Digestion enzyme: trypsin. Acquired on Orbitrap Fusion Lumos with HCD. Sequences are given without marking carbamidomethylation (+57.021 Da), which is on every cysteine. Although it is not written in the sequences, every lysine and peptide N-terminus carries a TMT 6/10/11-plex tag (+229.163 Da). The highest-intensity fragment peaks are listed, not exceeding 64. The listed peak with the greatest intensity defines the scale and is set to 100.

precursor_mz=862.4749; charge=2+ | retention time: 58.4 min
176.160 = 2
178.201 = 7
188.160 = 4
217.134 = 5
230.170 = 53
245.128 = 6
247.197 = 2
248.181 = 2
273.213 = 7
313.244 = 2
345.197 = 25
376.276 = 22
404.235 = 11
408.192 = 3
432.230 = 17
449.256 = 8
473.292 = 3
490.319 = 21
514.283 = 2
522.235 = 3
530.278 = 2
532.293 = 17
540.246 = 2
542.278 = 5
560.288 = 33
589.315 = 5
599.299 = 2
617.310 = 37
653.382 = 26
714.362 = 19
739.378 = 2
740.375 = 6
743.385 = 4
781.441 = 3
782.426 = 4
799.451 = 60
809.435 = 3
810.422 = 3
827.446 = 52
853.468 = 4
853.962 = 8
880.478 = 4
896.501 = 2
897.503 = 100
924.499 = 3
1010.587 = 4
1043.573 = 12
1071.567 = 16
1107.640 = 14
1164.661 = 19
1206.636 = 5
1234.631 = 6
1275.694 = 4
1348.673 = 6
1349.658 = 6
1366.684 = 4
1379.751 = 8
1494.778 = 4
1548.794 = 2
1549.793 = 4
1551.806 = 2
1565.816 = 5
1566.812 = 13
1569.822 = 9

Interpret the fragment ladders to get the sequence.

For the precursor at m/z 862.4749 in charge state 2+, the neutral mass is 1722.935 Da.

y series, read from the C-terminus, beginning at water plus a proton (19.018):
y1 376.276: +357.258 = K(+229.16)
y2 490.319: +114.043 = N
y3 653.382: +163.063 = Y
y5 897.503: +244.121 = a gap (could be F + P, or L/I + M, in either order)
y6 1010.587: +113.084 = L/I
y7 1107.640: +97.053 = P
y8 1164.661: +57.021 = G
y10 1379.751: +215.090 = a gap (could be N + T, or Q + S, in either order)
Gap between the last y ion and the whole peptide (MH+): 344.19 = D with the terminal +229.16

Beginning at a proton (1.007), read the b ions from the N-terminus:
b1 345.197: +344.190 = D with the terminal +229.16
b2 432.230: +87.033 = S
b3 560.288: +128.058 = Q
b4 617.310: +57.022 = G
b5 714.362: +97.052 = P
b6 827.446: +113.084 = L/I
b7 924.499: +97.053 = P
b8 1071.567: +147.068 = F
b9 1234.631: +163.064 = Y
b10 1348.673: +114.042 = N
Gap between the last b ion and the whole peptide (MH+, less water): 357.26 = K(+229.16)

Record: peptide DSQGPLPFYNK, matched; mass 1722.935 Da, calculated. Telling L from I takes more than these masses.

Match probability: 0.99
Labelled peaks: 897.503 (y5), 799.451 (a6), 230.170 (cleaved tag), 827.446 (b6), 617.310 (b4), 560.288 (b3), 653.382 (y3), 345.197 (b1), 376.276 (y1), 490.319 (y2), 714.362 (b5), 1164.661 (y8), 432.230 (b2), 532.293 (a3), 1071.567 (b8), 1107.640 (y7), 1043.573 (a8), 404.235 (a2), 449.256 (y5(2+)), 1379.751 (y10), 853.962 (prec-NH3(2+)), 1234.631 (b9), 245.128 (int PF), 1348.673 (b10), 217.134 (int PF-CO), 589.315 (a4), 1206.636 (a9), 542.278 (b3-H2O), 1010.587 (y6), 880.478 (y5-NH3), 1275.694 (y9-NH3), 853.468 (prec-H2O(2+)), 473.292 (y2-NH3), 810.422 (b6-NH3), 522.235 (int PFYN), 408.192 (int PFY), 924.499 (b7), 809.435 (b6-H2O), 896.501 (a7), 599.299 (b4-H2O)